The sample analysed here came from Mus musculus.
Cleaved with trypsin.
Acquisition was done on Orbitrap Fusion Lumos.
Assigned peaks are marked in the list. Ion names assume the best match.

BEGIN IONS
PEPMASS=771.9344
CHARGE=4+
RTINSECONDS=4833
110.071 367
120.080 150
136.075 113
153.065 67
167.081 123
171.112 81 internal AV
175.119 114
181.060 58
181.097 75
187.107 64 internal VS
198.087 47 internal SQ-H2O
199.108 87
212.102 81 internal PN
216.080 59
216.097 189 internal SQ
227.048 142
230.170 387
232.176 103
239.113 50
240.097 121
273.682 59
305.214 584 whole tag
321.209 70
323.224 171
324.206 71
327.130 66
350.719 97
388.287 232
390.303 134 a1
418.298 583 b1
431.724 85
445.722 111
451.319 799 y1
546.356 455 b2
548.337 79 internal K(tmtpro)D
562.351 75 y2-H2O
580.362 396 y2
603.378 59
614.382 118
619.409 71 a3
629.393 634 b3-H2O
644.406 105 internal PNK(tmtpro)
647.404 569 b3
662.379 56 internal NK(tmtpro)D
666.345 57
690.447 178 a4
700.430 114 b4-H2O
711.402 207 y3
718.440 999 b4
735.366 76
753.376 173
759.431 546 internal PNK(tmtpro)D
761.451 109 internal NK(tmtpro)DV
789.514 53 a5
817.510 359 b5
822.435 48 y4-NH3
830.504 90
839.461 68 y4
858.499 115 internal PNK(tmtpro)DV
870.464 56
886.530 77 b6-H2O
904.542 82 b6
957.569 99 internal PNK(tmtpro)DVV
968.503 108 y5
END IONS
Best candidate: (tmtpro)-LQTAVSQQPNK(tmtpro)DVVEQMEK(tmtpro), probability 0.99
PTMs: a TMTpro tag on the N-terminus, a TMTpro tag on K11 and a TMTpro tag on K19 | Formula: C115[13C]21H229N29[15N]6O42S | Calculated monoisotopic mass: 3083.7107 Da | Error: -0.7 ppm | Matched intensity: 69% | Protein match: Kinectin (Ktn1, Q61595) | Measured neutral mass: 3083.708 Da | Residues the ladder does not order: Q7-V14